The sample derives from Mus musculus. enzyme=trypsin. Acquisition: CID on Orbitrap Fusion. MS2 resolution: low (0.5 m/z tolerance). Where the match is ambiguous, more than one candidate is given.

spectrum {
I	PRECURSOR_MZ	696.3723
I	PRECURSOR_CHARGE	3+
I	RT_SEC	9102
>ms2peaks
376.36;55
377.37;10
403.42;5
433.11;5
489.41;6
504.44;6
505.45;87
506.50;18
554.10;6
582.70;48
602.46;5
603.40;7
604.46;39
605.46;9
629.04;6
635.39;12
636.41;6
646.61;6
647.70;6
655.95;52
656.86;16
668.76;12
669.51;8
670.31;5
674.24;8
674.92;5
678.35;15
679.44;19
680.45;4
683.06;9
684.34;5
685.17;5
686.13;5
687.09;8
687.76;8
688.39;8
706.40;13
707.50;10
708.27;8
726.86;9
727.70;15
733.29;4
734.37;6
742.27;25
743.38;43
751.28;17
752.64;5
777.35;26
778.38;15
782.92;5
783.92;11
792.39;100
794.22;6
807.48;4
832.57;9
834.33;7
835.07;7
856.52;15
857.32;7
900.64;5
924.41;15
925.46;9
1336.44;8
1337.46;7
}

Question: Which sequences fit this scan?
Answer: AYSEALAAFGNGALFVEK[+229.1629] (prob. 99%)

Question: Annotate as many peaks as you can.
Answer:
y1 376.36
y1 M+1 377.37
y2 505.45
y2 M+1 506.50
y8^2 554.10
y9^2 582.70
b13-H2O^2 603.40
y3 604.46
y3 M+1 605.46
b6 635.39
b6 M+1 636.41
y10^2 655.95
b14^2 668.76
a7 678.35
b7-H2O 688.39
b7 706.40
y12^2 726.86
b15^2 742.27
y4 751.28
b8 777.35
b8 M+1 778.38
y13^2 783.92
b16^2 792.39
b17^2 856.52
b9 924.41
b9 M+1 925.46

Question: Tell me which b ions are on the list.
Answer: b6, b7, b8, b9, b14, b15, b16 and b17.

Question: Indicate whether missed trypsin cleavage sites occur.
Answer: There are none.

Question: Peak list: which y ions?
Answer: y1, y2, y3, y4, y8, y9, y10, y12 and y13.